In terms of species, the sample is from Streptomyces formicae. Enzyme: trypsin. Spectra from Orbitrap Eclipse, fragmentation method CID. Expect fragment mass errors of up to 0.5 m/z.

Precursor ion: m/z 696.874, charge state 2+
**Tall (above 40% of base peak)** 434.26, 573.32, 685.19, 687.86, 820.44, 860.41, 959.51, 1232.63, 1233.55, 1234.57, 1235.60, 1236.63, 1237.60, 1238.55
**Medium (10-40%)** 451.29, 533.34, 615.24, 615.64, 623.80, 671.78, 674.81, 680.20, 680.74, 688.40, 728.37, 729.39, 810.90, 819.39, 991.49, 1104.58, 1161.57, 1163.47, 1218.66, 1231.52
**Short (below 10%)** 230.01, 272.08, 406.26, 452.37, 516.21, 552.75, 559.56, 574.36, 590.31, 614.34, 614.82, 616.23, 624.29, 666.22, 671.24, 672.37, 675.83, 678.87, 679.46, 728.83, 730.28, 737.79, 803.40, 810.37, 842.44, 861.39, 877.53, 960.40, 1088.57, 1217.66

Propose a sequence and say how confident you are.
[TMTpro]-EVGTEGNLGGR
Est. probability: 0.99

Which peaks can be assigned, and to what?
y(3)-17 (272.08), a(1) (406.26), b(1) (434.26), y(5) (516.21), b(2) (533.34), y(6) (573.32), y(6) isotope (574.36), b(3) (590.31), prec-18^2 (687.86), y(8) (803.40), b(5) (820.44), y(9)-18 (842.44), y(9) (860.41), y(9) isotope (861.39), b(6) (877.53), y(10) (959.51), y(10) isotope (960.40), b(7) (991.49), b(8) (1104.58), b(9) (1161.57), b(10) (1218.66)

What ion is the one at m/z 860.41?
Ion: y(9). m/z: 860.41. Corresponds to the last 9 residues (GTEGNLGGR), charge 1+.

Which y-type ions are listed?
y5, y6, y8, y9 and y10.